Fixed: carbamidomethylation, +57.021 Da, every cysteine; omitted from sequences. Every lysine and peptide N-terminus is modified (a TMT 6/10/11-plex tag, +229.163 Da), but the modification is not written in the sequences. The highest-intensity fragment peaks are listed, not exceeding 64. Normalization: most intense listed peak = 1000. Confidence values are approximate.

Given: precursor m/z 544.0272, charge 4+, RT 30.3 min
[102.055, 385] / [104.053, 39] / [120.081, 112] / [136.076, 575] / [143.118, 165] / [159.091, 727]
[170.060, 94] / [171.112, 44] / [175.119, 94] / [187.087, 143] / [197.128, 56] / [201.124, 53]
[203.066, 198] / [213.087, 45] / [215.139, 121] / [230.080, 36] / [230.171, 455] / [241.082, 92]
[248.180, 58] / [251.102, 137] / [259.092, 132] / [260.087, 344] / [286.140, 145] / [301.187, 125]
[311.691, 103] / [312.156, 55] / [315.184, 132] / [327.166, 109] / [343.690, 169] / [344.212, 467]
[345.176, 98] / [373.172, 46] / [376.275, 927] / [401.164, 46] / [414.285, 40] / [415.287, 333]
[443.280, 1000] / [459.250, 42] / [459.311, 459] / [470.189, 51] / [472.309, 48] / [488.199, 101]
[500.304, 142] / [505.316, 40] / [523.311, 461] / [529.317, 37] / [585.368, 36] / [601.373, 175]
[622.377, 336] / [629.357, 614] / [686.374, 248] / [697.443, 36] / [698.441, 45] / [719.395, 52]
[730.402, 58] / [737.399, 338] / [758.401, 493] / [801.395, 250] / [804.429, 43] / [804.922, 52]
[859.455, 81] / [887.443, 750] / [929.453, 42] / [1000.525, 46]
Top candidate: NVWEEISDGLDYM(ox)K
Assignment confidence: very strong
Formula: C91[13C]8H151N19[15N]2O31S
Monoisotopic mass: 2172.0815 Da
Error: -0.8 ppm
Explained intensity: 81%
Protein match: Energy-dependent translational throttle protein EttA (chvD, A0A222EZG8)
Residues: 405-418
Observed mass: 2172.080 Da
Explained peaks:
| m/z | ion |
|---|---|
| 443.28 | b2 |
| 376.28 | y1 |
| 887.44 | b5 |
| 159.09 | imm. W |
| 629.36 | b3 |
| 136.08 | imm. Y |
| 758.40 | b4 |
| 344.21 | b1 |
| 523.31 | y2 |
| 459.31 | y2-CH4SO |
| 230.17 | whole tag |
| 102.06 | imm. E |
| 260.09 | SDG internal |
| 737.40 | y4-CH4SO |
| 622.38 | y3-CH4SO |
| 415.29 | a2 |
| 801.40 | y4 |
| 686.37 | y3 |
| 203.07 | SD internal |
| 343.69 | y3(2+) |
| 143.12 | GL-CO internal |
| 286.14 | DGL internal |
| 259.09 | EE internal |
| 311.69 | y3-CH4SO(2+) |
| 241.08 | EE-H2O internal |
| 730.40 | a4 |
| 201.12 | IS internal |
| 401.16 | DGLD internal |
| 373.17 | ISDG internal |
| 1000.53 | b6 |
| 171.11 | GL internal |
| 104.05 | imm. M |

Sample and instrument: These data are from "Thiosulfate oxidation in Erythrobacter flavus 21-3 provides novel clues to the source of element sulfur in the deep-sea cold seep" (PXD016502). The sample originates from Qipengyuania flava. Cells lysed in 8 M urea with sonication, reduced, alkylated and digested with trypsin; TMT labelled; high-pH reversed-phase fractionation into 18 fractions; nanoLC-MS/MS on a Q Exactive Plus with an EASY-nLC 1000. Enzyme: trypsin. MS2 spectra: HCD, acquired on Q Exactive Plus.